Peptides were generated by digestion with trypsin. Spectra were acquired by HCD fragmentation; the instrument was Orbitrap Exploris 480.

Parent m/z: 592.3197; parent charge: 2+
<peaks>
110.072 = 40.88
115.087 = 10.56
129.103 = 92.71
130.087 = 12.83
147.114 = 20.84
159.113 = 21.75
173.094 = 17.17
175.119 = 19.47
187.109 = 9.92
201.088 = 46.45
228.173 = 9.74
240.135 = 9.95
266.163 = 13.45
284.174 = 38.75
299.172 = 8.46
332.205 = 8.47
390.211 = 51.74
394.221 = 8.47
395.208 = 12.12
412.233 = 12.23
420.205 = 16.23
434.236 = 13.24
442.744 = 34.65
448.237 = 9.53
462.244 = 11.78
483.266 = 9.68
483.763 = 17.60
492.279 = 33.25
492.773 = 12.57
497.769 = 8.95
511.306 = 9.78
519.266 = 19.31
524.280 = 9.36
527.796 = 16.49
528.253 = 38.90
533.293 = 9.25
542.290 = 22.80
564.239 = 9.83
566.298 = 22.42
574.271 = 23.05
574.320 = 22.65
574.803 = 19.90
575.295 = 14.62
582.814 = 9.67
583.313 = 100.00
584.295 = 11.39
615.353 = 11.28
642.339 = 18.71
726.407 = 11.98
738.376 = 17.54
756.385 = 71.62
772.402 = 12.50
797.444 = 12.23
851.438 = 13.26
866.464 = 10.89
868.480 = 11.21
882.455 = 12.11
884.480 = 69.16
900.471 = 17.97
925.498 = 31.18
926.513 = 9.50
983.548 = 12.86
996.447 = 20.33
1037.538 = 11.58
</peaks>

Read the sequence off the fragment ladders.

In neutral form, the 2+ precursor at m/z 592.3197 has a mass of 1182.625 Da.

y fragments, read from the C-terminus, starting with one water and one proton (19.018):
y1 147.114: +128.096 = K
y2 284.174: +137.060 = H
y3 412.233: +128.059 = Q
y4 511.306: +99.073 = V
y5 642.339: +131.033 = M
y6 756.385: +114.046 = N
y7 884.480: +128.095 = K
y8 983.548: +99.068 = V
Whole peptide (MH+) minus the last y ion: 200.08 = a gap consistent with A + E

For the b series, read from the N-terminus and start from a proton (1.007):
b2 201.088: +200.081 = a gap consistent with A + E, or C + P
b? 542.290: +341.202 = an open gap
b? 772.402: +230.112 = a gap consistent with M + V
b? 900.471: +128.069 = Q
b? 1037.538: +137.067 = H
Interval from the last b ion to the full peptide (MH+ less H2O): 128.08 = K

These singly charged ions give only part of the sequence: [200.081 Da]VKNMVQHK.

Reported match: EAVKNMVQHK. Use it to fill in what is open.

The gap of 200.081 is EA, calculated 200.080.
The whole peptide comes to 1182.618 Da, against 1182.625 measured.

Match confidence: secure, 99%
Fragment ions: 147.114 y1; 284.174 y2; 412.233 y3; 511.306 y4; 642.339 y5; 756.385 y6; 884.480 y7; 442.744 y7++; 983.548 y8; 492.279 y8++; 527.796 y9++; 201.088 b2; 542.290 b5; 772.402 b7; 900.471 b8; 1037.538 b9; 519.266 b9++; 129.103 y1-H2O; 130.087 y1-NH3; 266.163 y2-H2O; 394.221 y3-H2O; 395.208 y3-NH3; 434.236 y7-NH3++; 483.763 y8-NH3++; 524.280 b5-H2O; 882.455 b8-H2O; 173.094 a2; 583.313 parent-H2O++; 228.173 internal VK; 110.072 imm H